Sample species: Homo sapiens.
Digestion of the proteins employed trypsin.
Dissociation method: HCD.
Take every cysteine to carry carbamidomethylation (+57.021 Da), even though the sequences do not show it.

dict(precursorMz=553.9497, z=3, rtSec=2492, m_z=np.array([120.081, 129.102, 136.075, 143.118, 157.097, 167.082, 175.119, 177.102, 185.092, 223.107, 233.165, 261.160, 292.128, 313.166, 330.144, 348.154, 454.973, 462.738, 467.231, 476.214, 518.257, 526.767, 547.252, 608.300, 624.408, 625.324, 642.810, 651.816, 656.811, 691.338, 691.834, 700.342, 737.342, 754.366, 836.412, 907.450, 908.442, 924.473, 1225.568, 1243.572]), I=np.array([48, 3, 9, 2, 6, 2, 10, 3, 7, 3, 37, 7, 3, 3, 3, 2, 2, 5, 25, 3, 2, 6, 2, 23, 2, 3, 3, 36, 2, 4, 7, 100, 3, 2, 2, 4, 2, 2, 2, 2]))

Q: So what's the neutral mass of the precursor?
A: In daltons, 1658.827, from (m/z − 1.00728) × 3.

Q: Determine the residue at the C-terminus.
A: Arginine, symbol R.

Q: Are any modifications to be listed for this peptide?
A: None to report.

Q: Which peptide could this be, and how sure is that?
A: {"FLPSYQAVEYMRR": 0.99}

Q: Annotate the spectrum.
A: 175.119: y1+, 625.324: y4+, 313.166: y4++, 754.366: y5+, 924.473: y7+, 462.738: y7++, 526.767: y8++, 651.816: y10++, 700.342: y11++, 467.231: y11+++, 261.160: b2+, 737.342: y5-NH3+, 836.412: y6-NH3+, 907.450: y7-NH3+, 518.257: y8-NH3++, 642.810: y10-H2O++, 691.338: y11-H2O++, 691.834: y11-NH3++, 233.165: a2+, 157.097: internal PS-CO, 167.082: internal PS-H2O, 185.092: internal PS, 292.128: internal YQ, 330.144: internal PSY-H2O, 348.154: internal PSY, 476.214: internal PSYQ, 547.252: internal PSYQA, 120.081: imm. F, 136.075: imm. Y